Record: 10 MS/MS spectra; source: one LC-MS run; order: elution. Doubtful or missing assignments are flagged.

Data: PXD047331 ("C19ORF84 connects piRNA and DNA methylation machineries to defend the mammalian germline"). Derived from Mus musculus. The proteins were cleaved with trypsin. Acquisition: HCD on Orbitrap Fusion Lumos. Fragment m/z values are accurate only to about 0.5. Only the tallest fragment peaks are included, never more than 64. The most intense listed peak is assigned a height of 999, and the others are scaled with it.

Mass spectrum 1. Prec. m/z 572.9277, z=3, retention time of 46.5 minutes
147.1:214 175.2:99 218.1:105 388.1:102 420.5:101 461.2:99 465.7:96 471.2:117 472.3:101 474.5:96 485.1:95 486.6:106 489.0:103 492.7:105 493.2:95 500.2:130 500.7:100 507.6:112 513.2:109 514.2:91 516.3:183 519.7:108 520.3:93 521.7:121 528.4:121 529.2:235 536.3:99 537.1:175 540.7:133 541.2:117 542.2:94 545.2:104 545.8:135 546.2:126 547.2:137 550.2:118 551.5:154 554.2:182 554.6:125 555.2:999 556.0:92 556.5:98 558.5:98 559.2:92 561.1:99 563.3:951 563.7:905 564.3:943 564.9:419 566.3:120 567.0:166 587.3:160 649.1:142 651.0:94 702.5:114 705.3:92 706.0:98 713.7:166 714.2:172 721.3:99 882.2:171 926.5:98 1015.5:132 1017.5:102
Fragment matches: 147.1 = y1, 388.1 = y3, 516.3 = y4, 587.3 = y5, 714.2 = y12^2, 721.3 = b12^2
First choice: EC[Carbamidomethyl]TDHQETQAQLQK as its M+1 isotope [0.98]

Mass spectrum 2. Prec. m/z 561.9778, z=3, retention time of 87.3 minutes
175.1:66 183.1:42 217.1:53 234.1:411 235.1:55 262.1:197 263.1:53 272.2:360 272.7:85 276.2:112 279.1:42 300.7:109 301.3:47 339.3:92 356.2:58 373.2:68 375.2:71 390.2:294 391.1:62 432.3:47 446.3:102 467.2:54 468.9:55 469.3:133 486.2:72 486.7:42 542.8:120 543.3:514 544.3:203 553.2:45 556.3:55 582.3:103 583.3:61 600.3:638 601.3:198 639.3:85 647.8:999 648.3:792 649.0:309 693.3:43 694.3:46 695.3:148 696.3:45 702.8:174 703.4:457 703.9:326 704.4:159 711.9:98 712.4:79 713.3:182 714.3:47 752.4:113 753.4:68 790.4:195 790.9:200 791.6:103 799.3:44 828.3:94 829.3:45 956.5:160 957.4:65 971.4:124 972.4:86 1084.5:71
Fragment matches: 175.1 = y1, 276.2 = y2, 375.2 = y3, 446.3 = y4, 543.3 = y5, 272.2 = y5^2, 828.3 = y8, 956.5 = y9, 647.8 = y12^2, 711.9 = y13^2, 262.1 = b2, 390.2 = b3, 971.4 = b8, 486.2 = b8^2, 702.8 = y13-H2O^2, 373.2 = b3-NH3, 234.1 = a2, 300.7 = y6^2 or b5^2, 542.8 = y10^2 or b9^2, 582.3 = b5-H2O or y6-H2O, 600.3 = y6 or b5, 639.3 = y12-NH3^2 or y12-H2O^2, 391.1 = b3 isotope, 544.3 = y5 isotope, 829.3 = y8 isotope, 957.4 = y9 isotope, 972.4 = b8 isotope
First choice: NFQPLKQDLGPAVTR [0.99]

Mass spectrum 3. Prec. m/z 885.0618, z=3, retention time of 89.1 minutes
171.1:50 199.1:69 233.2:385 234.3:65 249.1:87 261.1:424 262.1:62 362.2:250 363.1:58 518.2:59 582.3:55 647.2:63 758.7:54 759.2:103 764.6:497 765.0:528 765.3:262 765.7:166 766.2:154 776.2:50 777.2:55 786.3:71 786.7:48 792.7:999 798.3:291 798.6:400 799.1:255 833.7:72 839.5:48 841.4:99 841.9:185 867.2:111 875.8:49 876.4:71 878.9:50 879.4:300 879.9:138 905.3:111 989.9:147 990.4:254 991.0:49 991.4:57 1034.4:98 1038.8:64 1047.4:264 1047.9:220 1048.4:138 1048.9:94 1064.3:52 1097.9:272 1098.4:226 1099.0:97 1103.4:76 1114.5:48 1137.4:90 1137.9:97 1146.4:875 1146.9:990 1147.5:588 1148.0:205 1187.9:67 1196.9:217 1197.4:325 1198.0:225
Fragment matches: 518.2 = y5, 647.2 = y6, 776.2 = y7, 905.3 = y8, 1034.4 = y9, 990.4 = y17^2, 1047.4 = y18^2, 1097.9 = y19^2, 1146.9 = y20^2, 765.0 = y20^3, 1197.4 = y21^2, 798.6 = y21^3, 261.1 = b2, 362.2 = b3, 1137.4 = y20-H2O^2, 233.2 = a2, 879.4 = parent-H2O^3, 363.1 = b3 isotope
First choice: LFTPTNSQ[Deamidated]VEEEDKEEEENATGR [0.50]; LFTPTN[Deamidated]SQVEEEDKEEEENATGR [0.20]
Localization is not certain.

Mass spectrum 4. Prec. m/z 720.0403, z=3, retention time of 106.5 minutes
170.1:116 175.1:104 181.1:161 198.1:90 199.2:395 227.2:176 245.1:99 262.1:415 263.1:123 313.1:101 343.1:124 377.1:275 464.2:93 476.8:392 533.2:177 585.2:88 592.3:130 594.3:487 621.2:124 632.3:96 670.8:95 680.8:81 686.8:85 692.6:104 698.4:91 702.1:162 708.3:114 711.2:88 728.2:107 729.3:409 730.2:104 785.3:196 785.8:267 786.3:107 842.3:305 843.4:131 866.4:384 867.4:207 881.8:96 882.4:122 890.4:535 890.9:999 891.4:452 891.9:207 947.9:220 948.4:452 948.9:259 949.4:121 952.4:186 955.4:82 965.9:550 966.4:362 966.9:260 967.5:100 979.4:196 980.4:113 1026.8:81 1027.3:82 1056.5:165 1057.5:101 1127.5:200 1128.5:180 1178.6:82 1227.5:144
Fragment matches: 175.1 = y1, 262.1 = y2, 377.1 = y7^2, 866.4 = y8, 979.4 = y9, 621.2 = y11^2, 728.2 = y13^2, 785.3 = y14^2, 948.9 = y17^2, 948.4 = b17^2, 245.1 = y2-NH3, 670.8 = y12^2 or y18-H2O^3, 702.1 = b12^2 or b6, 867.4 = y8 isotope, 980.4 = y9 isotope
First choice: KMVTKNDVM[Oxidation]NLLESAGFSR as its M+2 isotope [0.25]; KM[Oxidation]VTKNDVMNLLESAGFSR as its M+2 isotope [0.15]; KMVTKNDVM[Oxidation]N[Deamidated]LLESAGFSR as its M+1 isotope [0.10]

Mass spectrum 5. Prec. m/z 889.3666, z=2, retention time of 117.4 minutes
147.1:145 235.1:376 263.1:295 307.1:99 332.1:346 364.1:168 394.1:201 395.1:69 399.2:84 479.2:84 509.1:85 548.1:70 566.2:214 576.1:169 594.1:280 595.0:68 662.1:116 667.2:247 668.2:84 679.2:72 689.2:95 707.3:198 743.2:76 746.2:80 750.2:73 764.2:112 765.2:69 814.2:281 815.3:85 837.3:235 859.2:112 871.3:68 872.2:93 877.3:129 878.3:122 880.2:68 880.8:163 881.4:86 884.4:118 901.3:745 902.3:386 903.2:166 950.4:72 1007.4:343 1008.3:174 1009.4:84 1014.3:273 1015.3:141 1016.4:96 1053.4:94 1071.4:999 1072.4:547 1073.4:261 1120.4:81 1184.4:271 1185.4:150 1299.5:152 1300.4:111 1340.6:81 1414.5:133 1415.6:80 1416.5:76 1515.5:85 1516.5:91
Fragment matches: 147.1 = y1, 307.1 = y2, 394.1 = y3, 509.1 = y4, 566.2 = y5, 667.2 = y6, 814.2 = y7, 901.3 = y8, 1014.3 = y9, 1071.4 = y10, 1184.4 = y11, 1299.5 = y12, 1414.5 = y13, 1515.5 = y14, 263.1 = b2, 364.1 = b3, 479.2 = b4, 594.1 = b5, 707.3 = b6, 764.2 = b7, 877.3 = b8, 548.1 = y5-H2O, 1053.4 = y10-H2O, 576.1 = b5-H2O, 689.2 = b6-H2O, 746.2 = b7-H2O, 235.1 = a2, 679.2 = a6, 880.2 = parent-H2O^2, 395.1 = y3 isotope, 595.0 = b5 isotope, 668.2 = y6 isotope, 765.2 = b7 isotope, 815.3 = y7 isotope, 902.3 = y8 isotope, 1015.3 = y9 isotope, 1072.4 = y10 isotope, 1185.4 = y11 isotope, 1300.4 = y12 isotope, 1415.6 = y13 isotope, 1516.5 = y14 isotope
First choice: N[Deamidated]FTDDLGLSM[Oxidation]TGDSC[Carbamidomethyl]K [0.99]

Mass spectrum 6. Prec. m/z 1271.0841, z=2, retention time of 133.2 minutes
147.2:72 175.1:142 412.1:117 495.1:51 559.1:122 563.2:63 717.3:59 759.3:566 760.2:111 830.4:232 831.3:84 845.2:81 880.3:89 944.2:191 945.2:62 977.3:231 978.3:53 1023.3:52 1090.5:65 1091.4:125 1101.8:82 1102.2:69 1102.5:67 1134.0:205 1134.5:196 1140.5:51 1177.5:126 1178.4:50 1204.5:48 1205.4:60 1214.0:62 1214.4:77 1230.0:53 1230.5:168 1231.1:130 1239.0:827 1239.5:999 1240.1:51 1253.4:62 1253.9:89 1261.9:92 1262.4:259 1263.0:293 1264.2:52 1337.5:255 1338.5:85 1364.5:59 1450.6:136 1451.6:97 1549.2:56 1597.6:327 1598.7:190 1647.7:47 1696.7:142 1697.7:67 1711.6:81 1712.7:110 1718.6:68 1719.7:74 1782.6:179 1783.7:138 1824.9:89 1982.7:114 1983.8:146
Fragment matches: 175.1 = y1, 563.2 = y4, 759.3 = y6, 830.4 = y7, 977.3 = y8, 1090.5 = y9, 1177.5 = y10, 1337.5 = y11, 1450.6 = y12, 1597.6 = y13, 1696.7 = y14, 1824.9 = y15, 1982.7 = y17, 1134.0 = y19^2, 1214.4 = y20^2, 412.1 = b3, 559.1 = b4, 845.2 = b7, 944.2 = b8, 1091.4 = b9, 1204.5 = b10, 1364.5 = b11, 1711.6 = b14, 1782.6 = b15, 1261.9 = parent-H2O^2, 1263.0 = parent-NH3^2, 760.2 = y6 isotope, 831.3 = y7 isotope, 945.2 = b8 isotope, 978.3 = y8 isotope, 1178.4 = y10 isotope, 1338.5 = y11 isotope, 1598.7 = y13 isotope, 1697.7 = y14 isotope, 1783.7 = b15 isotope, 1983.8 = y17 isotope
First choice: NC[Carbamidomethyl]HM[Oxidation]GTQVFLC[Carbamidomethyl]SLFAPVC[Carbamidomethyl]LDR [0.99]

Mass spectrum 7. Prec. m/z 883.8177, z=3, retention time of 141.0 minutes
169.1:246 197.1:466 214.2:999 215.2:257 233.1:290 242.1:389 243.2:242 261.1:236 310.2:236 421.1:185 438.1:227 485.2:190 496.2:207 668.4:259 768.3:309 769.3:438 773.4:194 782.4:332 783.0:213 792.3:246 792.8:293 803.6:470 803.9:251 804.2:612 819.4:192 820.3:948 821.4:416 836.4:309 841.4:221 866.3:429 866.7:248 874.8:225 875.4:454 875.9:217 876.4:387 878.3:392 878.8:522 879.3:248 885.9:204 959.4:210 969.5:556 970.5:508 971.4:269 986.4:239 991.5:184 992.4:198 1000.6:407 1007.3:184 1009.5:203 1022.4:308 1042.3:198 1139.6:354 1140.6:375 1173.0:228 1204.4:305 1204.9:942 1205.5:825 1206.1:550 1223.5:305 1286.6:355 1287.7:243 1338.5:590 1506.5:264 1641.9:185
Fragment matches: 496.2 = y4, 668.4 = y6, 969.5 = y9, 485.2 = y9^2, 1139.6 = y11, 1286.6 = y12, 792.8 = y15^2, 878.8 = y17^2, 986.4 = y19^2, 1204.9 = y23^2, 803.6 = y23^3, 242.1 = b2, 438.1 = b4, 1009.5 = b9, 421.1 = b4-NH3, 992.4 = b9-NH3, 875.4 = b17-H2O^2, 214.2 = a2, 841.4 = y24^3 or b16^2, 991.5 = b19^2 or b9-H2O, 1287.7 = y12 isotope
First choice: QIPVLQTNN[Deamidated]GPSLM[Oxidation]GLSTIATHLVK [0.65]; QIPVLQTN[Deamidated]NGPSLM[Oxidation]GLSTIATHLVK [0.05]
Localization is not certain.

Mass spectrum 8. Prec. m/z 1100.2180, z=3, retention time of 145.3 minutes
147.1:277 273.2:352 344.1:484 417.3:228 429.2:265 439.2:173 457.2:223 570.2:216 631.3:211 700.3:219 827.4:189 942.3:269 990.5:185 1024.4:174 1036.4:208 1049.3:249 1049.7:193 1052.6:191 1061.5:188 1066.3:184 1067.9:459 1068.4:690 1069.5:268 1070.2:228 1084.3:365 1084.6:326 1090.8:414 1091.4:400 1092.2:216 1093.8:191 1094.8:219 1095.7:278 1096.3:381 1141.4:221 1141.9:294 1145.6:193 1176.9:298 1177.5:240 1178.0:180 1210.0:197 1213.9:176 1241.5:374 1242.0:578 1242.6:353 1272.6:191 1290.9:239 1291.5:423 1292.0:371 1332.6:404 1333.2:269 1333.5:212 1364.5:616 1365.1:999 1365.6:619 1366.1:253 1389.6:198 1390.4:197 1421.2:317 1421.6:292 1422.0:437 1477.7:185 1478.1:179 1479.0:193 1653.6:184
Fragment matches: 147.1 = y1, 631.3 = y5, 1653.6 = y14, 827.4 = y14^2, 1068.4 = y18^2, 1141.9 = y19^2, 1176.9 = y20^2, 1242.0 = y21^2, 1291.5 = y22^2, 1365.1 = y23^2, 1421.2 = y24^2, 1477.7 = y25^2, 273.2 = b3, 344.1 = b4, 457.2 = b5, 570.2 = b6, 1052.6 = b19^2, 439.2 = b5-H2O, 700.3 = b7-NH3, 1145.6 = b11-H2O, 429.2 = a5
First choice: SNAALLFVEAFPIRDPNFTATEM[Oxidation]DNEIQK as its M+1 isotope [0.90]

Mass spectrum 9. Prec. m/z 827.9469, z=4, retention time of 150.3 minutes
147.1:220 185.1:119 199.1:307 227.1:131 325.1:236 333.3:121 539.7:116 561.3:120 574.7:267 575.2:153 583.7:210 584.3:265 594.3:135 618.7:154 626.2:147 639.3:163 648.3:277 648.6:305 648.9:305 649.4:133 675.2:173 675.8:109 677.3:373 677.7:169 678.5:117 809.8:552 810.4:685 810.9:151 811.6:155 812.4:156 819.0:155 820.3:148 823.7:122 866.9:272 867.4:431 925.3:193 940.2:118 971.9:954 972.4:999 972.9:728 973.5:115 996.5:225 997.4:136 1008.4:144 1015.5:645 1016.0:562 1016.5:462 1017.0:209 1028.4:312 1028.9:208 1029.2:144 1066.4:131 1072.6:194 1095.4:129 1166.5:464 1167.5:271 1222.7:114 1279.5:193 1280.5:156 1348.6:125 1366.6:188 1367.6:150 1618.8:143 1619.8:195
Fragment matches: 147.1 = y1, 333.3 = y3, 561.3 = y5, 675.2 = y6, 812.4 = y7, 925.3 = y8, 996.5 = y9, 1222.7 = y11, 1618.8 = y15, 810.4 = y15^2, 867.4 = y16^2, 972.4 = y18^2, 648.6 = y18^3, 1015.5 = y19^2, 677.3 = y19^3, 1072.6 = y20^2, 1028.4 = y30^3, 227.1 = b2, 1008.4 = b10, 1095.4 = b11, 1166.5 = b12, 583.7 = b12^2, 1279.5 = b13, 1366.6 = b14, 1348.6 = b14-H2O, 199.1 = a2, 823.7 = parent-H2O^4, 997.4 = y9 isotope, 1167.5 = b12 isotope, 1280.5 = b13 isotope, 1367.6 = b14 isotope
First choice: LLGTQHGEGN[Deamidated]SALSPLNPGELLIALHNIDSVK [0.70]; LLGTQ[Deamidated]HGEGNSALSPLNPGELLIALHNIDSVK [0.25]
Localization is not certain.

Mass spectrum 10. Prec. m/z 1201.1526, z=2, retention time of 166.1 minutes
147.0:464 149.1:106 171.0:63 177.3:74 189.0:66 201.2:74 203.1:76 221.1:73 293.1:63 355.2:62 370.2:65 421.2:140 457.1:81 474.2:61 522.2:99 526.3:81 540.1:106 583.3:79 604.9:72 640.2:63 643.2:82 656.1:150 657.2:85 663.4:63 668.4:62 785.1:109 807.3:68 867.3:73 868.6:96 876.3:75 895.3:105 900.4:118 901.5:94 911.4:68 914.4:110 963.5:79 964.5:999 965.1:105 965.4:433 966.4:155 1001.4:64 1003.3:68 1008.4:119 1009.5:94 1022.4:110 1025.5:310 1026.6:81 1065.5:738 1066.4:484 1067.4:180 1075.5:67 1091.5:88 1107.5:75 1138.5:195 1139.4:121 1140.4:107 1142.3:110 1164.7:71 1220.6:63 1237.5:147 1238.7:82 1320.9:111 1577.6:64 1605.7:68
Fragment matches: 370.2 = y3, 457.1 = y4, 867.3 = y8, 964.5 = y9, 1065.5 = y10, 1164.7 = y11, 656.1 = b6, 1025.5 = b9, 1138.5 = b10, 1237.5 = b11, 640.2 = y6-NH3, 540.1 = b5-NH3, 895.3 = b8-NH3, 1008.4 = b9-NH3, 1220.6 = b11-NH3, 201.2 = a2, 1009.5 = b9-NH3 isotope, 1026.6 = b9 isotope, 1066.4 = y10 isotope, 1139.4 = b10 isotope, 1238.7 = b11 isotope
First choice: DLLTNVQQLLVVTPPILSSGM[Oxidation]F [0.90]